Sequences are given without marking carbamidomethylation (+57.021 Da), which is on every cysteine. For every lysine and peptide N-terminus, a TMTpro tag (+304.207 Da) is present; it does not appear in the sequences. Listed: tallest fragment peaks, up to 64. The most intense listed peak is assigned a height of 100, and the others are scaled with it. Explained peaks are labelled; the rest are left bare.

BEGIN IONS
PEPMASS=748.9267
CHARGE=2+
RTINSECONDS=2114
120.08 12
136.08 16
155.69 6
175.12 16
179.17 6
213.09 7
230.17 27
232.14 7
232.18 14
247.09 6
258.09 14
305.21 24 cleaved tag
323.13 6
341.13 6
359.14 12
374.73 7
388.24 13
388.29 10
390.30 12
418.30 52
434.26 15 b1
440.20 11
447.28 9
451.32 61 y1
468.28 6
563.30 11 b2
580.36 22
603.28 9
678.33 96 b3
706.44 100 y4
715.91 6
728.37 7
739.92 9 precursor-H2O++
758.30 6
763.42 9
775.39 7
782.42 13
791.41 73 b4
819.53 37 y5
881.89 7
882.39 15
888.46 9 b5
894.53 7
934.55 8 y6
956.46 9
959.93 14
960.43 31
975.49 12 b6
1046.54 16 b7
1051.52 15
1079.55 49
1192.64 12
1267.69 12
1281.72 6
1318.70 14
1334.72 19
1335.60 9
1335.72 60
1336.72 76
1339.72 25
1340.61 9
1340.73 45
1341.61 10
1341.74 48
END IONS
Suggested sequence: EEDLPSAK
Posterior probability: 99%
Molecular formula: C53[13C]14H111N11[15N]4O22
Precursor error: +0.6 ppm
Share of listed intensity explained: 36%
Cleavages seen: 7 of 7
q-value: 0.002
Source protein: Endoplasmic reticulum lectin 1 (Erlec1, Q8VEH8)
Organism: Mus musculus
Order not shown by the fragments: none

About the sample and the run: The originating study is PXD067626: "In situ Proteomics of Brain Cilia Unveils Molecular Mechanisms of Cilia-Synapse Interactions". The sample analysed here came from Mus musculus. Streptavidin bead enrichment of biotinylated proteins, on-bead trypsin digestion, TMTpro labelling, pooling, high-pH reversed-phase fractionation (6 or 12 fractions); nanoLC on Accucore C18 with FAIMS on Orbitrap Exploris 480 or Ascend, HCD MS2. Digestion of the proteins employed trypsin. These are HCD spectra.